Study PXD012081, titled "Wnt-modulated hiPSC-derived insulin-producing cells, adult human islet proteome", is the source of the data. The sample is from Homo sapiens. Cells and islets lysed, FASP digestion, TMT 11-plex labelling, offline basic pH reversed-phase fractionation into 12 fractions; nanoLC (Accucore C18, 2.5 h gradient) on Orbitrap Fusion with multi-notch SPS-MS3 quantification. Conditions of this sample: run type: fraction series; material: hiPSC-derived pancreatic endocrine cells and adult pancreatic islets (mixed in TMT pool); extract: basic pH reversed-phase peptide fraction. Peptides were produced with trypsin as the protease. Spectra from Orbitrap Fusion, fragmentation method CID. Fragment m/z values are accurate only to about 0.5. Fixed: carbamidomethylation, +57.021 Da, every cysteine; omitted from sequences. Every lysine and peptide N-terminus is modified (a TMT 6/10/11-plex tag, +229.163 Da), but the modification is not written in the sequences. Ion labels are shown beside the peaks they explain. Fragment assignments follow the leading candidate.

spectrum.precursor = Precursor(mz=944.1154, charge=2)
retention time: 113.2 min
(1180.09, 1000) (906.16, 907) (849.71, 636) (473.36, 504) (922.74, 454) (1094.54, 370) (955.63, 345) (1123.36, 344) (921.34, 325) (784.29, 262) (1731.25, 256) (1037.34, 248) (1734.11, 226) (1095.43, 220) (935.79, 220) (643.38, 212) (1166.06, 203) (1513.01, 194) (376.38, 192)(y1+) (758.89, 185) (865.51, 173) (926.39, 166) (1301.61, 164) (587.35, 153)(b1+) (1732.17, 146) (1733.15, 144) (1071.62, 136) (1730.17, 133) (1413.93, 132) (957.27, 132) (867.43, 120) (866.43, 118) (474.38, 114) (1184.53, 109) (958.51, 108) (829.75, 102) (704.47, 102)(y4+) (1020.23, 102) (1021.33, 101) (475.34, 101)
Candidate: KIQEILTQVK, 0.90
Calculated monoisotopic mass: 1886.2173 Da
Share of listed intensity explained: 5%
Cleavages seen: 3 of 9
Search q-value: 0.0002
From protein: Insulin-like growth factor 2 mRNA-binding protein 3 (IGF2BP3, O00425)
Protein positions: 552-561
Protein's organism: Homo sapiens
Precursor neutral mass: 1886.216 Da
Residues whose order the peaks leave open: I2-L6, T7-V9